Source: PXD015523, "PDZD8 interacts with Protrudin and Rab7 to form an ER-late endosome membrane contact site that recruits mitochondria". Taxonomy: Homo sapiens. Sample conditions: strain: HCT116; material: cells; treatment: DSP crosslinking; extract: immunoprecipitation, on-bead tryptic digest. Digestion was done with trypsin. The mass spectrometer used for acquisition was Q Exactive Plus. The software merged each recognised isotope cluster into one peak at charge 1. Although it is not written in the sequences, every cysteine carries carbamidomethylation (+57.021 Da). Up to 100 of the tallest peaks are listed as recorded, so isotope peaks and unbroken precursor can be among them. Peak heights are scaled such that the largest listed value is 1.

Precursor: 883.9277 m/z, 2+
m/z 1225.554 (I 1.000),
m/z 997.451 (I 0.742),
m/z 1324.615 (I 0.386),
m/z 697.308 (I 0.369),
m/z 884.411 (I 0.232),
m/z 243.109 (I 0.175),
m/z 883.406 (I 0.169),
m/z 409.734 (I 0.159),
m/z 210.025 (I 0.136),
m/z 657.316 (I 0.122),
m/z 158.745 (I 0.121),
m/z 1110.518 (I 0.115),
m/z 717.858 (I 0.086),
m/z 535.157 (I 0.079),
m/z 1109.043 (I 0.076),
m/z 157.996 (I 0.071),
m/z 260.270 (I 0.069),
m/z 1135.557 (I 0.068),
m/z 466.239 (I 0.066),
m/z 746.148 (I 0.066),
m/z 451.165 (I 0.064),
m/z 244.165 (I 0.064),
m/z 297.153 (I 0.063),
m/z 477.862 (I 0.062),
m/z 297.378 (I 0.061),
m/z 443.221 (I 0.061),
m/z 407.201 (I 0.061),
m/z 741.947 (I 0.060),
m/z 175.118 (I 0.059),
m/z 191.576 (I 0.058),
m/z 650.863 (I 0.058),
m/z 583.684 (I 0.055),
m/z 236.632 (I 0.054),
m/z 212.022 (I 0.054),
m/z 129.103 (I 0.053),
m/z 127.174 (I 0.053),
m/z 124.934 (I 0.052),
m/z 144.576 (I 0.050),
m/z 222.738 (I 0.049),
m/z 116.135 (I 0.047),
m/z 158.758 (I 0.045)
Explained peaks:
175.118: y1
466.239: y3
697.308: y5
997.451: y8
1110.518: y9
1225.554: y10
1324.615: y11
443.221: b4
657.316: b6
297.153: b3-H2O
243.109: internal-NQ
Match: ISNQVDLSNVCAQYR - 0.99
PTMs: only the fixed ones | Chemical formula: C73H119N23O26S | Calculated monoisotopic mass: 1765.8417 Da | Intensity explained: 58% | Cleavages seen: 7 of 14 | Organism: Homo sapiens | Observed mass: 1765.841 Da